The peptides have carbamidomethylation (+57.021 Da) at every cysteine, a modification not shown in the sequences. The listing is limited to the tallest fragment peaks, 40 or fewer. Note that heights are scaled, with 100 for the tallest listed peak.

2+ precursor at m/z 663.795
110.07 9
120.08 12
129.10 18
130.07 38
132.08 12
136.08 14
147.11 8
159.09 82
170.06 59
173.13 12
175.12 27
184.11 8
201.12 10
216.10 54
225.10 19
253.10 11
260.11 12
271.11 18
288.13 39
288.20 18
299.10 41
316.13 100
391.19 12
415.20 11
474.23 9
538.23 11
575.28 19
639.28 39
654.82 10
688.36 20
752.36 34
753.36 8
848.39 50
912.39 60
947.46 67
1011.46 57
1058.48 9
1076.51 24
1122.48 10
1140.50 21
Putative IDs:
1) WEVCLTM[Oxidation]SER (prob. 99%)
Monoisotopic mass: 1325.5744 Da
Bonds covered: 8 of 9
Measured neutral mass: 1325.575 Da
Marked peaks: {"159.09": "immonium W", "175.12": "y1", "260.11": "int VC", "288.13": "a2", "316.13": "b2", "391.19": "y3", "415.20": "b3", "474.23": "y4-CH4SO", "538.23": "y4", "575.28": "y5-CH4SO", "639.28": "y5", "688.36": "y6-CH4SO", "752.36": "y6", "848.39": "y7-CH4SO", "912.39": "y7", "947.46": "y8-CH4SO", "1011.46": "y8", "1076.51": "y9-CH4SO", "1140.50": "y9"}

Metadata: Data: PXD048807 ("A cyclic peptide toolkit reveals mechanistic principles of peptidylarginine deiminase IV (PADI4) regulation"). Species: Mus musculus. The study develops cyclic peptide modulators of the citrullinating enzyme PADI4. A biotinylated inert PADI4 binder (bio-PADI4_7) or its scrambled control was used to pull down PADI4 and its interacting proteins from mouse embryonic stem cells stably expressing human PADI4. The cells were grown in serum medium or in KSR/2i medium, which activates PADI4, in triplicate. Streptavidin pull-down with biotinylated peptides, short SDS-PAGE run, in-gel reduction/alkylation and trypsin digestion; nanoLC C18 60 min gradient, Q Exactive Plus DDA top20; Proteome Discoverer label-free quantification. Sample conditions: strain: E14 mouse embryonic stem cells; material: cell lysate; genotype: stable expression of human PADI4; extract: cyclic peptide pull-down. The digestion used trypsin. MS/MS fragmentation: HCD.